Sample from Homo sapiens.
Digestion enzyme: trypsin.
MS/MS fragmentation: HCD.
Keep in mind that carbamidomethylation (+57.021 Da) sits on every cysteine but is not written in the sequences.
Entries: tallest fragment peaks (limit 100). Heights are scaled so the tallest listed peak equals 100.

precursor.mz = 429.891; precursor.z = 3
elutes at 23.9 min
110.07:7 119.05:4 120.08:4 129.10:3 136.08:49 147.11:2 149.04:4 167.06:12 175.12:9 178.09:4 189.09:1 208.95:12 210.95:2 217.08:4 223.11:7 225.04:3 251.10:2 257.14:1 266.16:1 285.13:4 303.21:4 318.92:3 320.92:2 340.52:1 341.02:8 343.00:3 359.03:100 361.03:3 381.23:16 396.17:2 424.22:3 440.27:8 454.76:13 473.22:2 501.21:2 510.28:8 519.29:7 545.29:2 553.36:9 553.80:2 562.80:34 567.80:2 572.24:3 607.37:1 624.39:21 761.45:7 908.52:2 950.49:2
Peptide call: YSEFHALHKR
Match confidence: confident
Close rivals: none in contention
PTMs: none | Formula: C59H86N18O15 | Explained intensity: 56% | Bond coverage: 9 of 9 | From protein: Sorting nexin-22 (SNX22, Q96L94) | Location: 44-53 | Protein's organism: Homo sapiens | Residues whose order the peaks leave open: none
Peaks accounted for: y1 +R 175.12 | y2 +K 303.21 | y3 +H 440.27 | y4 +L 553.36 | y5 +A 624.39 | y6 +H 761.45 | y6²⁺ 381.23 | y7 +F 908.52 | y7²⁺ 454.76 | y8²⁺ +E 519.29 | y9²⁺ +S 562.80 | b2 +YS 251.10 | y5-NH3 607.37 | y8-H2O²⁺ 510.28 | y9-H2O²⁺ 553.80 | a2 223.11 | precursor-NH3³⁺ 424.22 | internal SE-CO 189.09 | internal SE 217.08 | internal FH-CO 257.14 | internal HK 266.16 | internal FH 285.13 | internal SEFH 501.21 | imm(H) 110.07 | imm(F) 120.08 | imm(Y) 136.08